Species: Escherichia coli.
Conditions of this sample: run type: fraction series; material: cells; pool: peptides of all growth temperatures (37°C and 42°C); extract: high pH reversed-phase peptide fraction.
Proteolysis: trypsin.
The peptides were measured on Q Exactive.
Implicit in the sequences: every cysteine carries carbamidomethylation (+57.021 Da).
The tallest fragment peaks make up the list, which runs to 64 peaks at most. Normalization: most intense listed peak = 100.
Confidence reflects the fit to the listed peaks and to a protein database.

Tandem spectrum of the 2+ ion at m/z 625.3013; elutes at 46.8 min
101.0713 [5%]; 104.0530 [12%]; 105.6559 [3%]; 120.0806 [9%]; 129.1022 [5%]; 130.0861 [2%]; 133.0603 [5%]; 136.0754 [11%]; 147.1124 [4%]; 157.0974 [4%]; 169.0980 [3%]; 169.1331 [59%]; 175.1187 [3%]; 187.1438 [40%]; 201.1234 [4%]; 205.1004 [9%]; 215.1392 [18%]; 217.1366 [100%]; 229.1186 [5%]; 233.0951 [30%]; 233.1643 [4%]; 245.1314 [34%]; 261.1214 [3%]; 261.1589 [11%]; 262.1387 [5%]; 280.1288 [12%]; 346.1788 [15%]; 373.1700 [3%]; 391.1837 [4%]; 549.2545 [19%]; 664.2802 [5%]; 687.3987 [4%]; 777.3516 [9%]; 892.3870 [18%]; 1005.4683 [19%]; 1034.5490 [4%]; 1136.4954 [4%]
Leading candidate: IMIDLDGTEN[Deamidated]K
Reliability: 98%
Next best: none
Chemical formula: C52H88N12O21S | Intensity explained: 50% | Bonds covered: 9 of 10 | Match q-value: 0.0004 | Protein: Enolase (eno, P0A6Q1) | Residues whose order the peaks leave open: G7-T8
Marked peaks: 104.0530 -> imm(M), 129.1022 -> y1-H2O, 130.0861 -> y1-NH3, 147.1124 -> y1, 201.1234 -> ID-CO internal, 217.1366 -> a2, 229.1186 -> ID internal, 245.1314 -> b2, 262.1387 -> y2, 373.1700 -> y3-H2O, 391.1837 -> y3, 549.2545 -> y5, 664.2802 -> y6, 777.3516 -> y7, 892.3870 -> y8, 1005.4683 -> y9, 1136.4954 -> y10